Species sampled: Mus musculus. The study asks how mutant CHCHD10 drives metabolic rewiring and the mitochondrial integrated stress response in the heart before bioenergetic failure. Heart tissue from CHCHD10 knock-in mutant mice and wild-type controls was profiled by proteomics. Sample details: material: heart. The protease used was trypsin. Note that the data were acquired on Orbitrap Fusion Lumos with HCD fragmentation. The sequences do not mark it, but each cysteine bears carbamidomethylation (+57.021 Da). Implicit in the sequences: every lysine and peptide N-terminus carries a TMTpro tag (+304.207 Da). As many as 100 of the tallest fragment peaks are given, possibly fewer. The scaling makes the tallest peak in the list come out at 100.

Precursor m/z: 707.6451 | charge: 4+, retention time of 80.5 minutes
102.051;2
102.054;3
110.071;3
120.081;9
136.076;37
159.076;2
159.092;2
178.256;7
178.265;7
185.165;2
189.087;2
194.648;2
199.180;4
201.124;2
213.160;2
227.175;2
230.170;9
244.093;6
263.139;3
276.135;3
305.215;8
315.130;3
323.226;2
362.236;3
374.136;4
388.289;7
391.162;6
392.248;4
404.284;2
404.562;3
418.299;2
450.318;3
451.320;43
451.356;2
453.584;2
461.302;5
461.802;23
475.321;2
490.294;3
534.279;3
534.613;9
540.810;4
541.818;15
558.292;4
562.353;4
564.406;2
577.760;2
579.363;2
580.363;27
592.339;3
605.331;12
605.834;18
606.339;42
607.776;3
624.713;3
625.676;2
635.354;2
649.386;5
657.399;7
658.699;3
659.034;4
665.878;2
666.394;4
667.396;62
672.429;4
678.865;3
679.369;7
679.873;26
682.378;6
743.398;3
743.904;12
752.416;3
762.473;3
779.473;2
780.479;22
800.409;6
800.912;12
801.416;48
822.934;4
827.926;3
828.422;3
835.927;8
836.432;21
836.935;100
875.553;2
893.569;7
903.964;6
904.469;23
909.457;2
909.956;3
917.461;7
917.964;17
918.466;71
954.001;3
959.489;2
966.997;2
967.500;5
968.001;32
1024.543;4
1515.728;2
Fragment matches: 451.320 [y1 +K], 580.363 [y2 +E], 667.396 [y3 +S], 780.479 [y4 +L], 893.569 [y5 +L], 362.236 [b1 +G], 490.294 [b2 +Q], 461.802 [b3++ +K], 541.818 [b4++ +C], 606.339 [b5++ +E], 679.873 [b6++ +F], 743.904 [b7++ +Q], 801.416 [b8++ +D], 836.935 [b9++ +A], 918.466 [b10++ +Y], 968.001 [b11++ +V], 1024.543 [b12++ +L], 562.353 [y2-H2O], 649.386 [y3-H2O], 762.473 [y4-H2O], 875.553 [y5-H2O], 827.926 [b9-H2O++], 828.422 [b9-NH3++], 909.457 [b10-H2O++], 909.956 [b10-NH3++], 959.489 [b11-NH3++], 185.165 [int. VL-CO], 199.180 [int. LL-CO], 201.124 [int. LS], 213.160 [int. VL], 227.175 [int. LL], 244.093 [int. QD], 263.139 [int. YV], 276.135 [int. FQ], 315.130 [int. QDA], 391.162 [int. FQD], 102.054 [imm. E], 120.081 [imm. F], 136.076 [imm. Y], 305.215 [tag ion]
Rank 1: GQKCEFQDAYVLLSEK
Confidence: 99%
Also possible: none close
Mods: only the fixed ones
Molecular formula: C108[13C]21H206N24[15N]6O37S
Monoisotopic mass: 2826.5408 Da
Error: +3.7 ppm
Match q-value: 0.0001
Protein match: 60 kDa heat shock protein, mitochondrial (Hspd1, P63038)
Location: 234-249
Organism: Mus musculus